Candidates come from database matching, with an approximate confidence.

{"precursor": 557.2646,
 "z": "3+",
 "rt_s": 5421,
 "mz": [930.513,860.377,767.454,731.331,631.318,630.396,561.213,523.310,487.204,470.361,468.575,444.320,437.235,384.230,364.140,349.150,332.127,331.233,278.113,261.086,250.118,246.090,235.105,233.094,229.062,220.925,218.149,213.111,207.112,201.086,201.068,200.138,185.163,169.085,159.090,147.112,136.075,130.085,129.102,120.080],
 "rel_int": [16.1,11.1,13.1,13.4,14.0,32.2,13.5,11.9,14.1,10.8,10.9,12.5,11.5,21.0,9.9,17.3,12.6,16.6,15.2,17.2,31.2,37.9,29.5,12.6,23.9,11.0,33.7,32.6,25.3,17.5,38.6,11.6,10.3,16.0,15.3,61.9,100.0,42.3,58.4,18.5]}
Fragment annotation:
- y1 +K, 147.112
- y2 +A, 218.149
- y3 +L, 331.233
- y4 +L, 444.320
- y5 +W, 630.396
- y6 +H, 767.454
- y6++, 384.230
- y7 +Y, 930.513
- y10++ +AEM, 631.318
- b2 +MN, 246.090
- y1-H2O, 129.102
- y1-NH3, 130.085
- y2-H2O, 200.138
- b2-NH3, 229.062
- internal-AE, 201.086
- internal-YA-CO, 207.112
- internal-YA, 235.105
- internal-NY-CO, 250.118
- internal-NY, 278.113
- internal-AEM, 332.127
- internal-NYA, 349.150
- internal-YHW, 487.204
- internal-EMYH, 561.213
- Y immonium, 136.075
- W immonium, 159.090
Match: MNYAEMYHWLLAK - almost certain
PTMs: none
Error: -4.4 ppm
Share of listed intensity explained: 74%
Bonds covered: 9 of 12
Source protein: Glucose-1-phosphate adenylyltransferase (glgC1, A0A0K2GD78)
Location: 130-142
Species: Nitrospira moscoviensis
Residues whose order the peaks leave open: M1-N2, A4-M6

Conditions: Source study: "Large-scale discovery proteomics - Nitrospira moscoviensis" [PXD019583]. organism=Nitrospira moscoviensis. Peptides were generated by digestion with trypsin. The instrument used was Q Exactive.